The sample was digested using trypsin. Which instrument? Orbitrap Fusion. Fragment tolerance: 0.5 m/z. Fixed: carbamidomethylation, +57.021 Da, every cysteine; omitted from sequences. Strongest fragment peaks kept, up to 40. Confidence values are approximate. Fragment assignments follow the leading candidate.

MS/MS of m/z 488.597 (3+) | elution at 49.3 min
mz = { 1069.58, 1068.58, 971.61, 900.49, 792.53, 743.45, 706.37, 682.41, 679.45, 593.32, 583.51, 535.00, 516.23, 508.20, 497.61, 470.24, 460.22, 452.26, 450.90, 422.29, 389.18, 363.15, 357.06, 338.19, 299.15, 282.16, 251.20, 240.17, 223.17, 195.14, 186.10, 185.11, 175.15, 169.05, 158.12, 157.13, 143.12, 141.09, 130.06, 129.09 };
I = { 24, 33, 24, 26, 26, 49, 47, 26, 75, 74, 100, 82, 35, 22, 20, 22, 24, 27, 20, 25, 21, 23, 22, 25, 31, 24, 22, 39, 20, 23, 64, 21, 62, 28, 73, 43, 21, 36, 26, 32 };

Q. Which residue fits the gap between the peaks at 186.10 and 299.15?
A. Observed difference: 113.05. Matching residue: leucine or isoleucine (L/I). Residue mass: 113.08.

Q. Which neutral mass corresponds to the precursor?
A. In daltons, 1462.769, from (m/z − 1.00728) × 3.

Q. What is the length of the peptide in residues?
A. 14 residues long.

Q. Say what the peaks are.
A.
* 175.15 = y1 +R
* 593.32 = y5
* 706.37 = y6 +I
* 422.29 = y7²⁺ +H
* 900.49 = y8 +G
* 971.61 = y9 +A
* 1068.58 = y10 +P
* 535.00 = y10²⁺
* 357.06 = y10³⁺
* 583.51 = y11²⁺ +P
* 389.18 = y11³⁺
* 186.10 = b2 +NA
* 299.15 = b3 +L
* 157.13 = y1-H2O
* 169.05 = b2-NH3
* 158.12 = a2
* 282.16 = b3-NH3 or y7³⁺
* 450.90 = y8²⁺ or y13³⁺
* 1069.58 = y10 isotope

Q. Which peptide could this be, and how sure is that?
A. NALPPAGHIGVFDR
Confidence: 98%

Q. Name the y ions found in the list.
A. y1, y5, y6, y7, y8, y9, y10 and y11.

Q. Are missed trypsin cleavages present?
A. Count: 0.